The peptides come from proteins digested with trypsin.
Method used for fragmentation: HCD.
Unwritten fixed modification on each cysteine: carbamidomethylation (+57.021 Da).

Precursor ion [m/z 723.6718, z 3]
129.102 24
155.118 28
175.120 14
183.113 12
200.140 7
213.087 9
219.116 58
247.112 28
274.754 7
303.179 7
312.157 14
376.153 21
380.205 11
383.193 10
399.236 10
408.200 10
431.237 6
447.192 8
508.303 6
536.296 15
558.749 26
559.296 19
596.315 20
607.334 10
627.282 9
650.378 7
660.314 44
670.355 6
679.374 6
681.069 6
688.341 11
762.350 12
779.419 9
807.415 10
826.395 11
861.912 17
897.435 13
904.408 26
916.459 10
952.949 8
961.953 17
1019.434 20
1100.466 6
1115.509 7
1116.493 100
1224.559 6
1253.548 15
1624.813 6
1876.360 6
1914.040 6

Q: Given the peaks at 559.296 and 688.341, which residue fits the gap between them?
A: The gap is 129.045, which matches glutamate (E), residue mass 129.043.

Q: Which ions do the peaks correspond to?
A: [(175.120, "y1 +R"), (303.179, "y2 +Q"), (431.237, "y3 +Q"), (559.296, "y4 +Q"), (688.341, "y5 +E"), (904.408, "y7 +SE"), (1019.434, "y8 +D"), (1116.493, "y9 +P"), (558.749, "y9(2+)"), (1253.548, "y10 +H"), (627.282, "y10(2+)"), (762.350, "y14(2+)"), (826.395, "y15(2+) +K"), (861.912, "y16(2+) +A"), (897.435, "y17(2+) +A"), (961.953, "y18(2+) +E"), (247.112, "b2 +M[+15.9949]V"), (376.153, "b3 +E"), (447.192, "b4 +A"), (916.459, "b10"), (952.949, "y18-18(2+)"), (183.113, "b2-64"), (312.157, "b3-64"), (383.193, "b4-64"), (219.116, "a2"), (200.140, "AK internal"), (213.087, "PD internal")]

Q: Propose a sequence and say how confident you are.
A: M[+15.9949]VEAAKGAAAHPDSEEQQQR, probability 0.99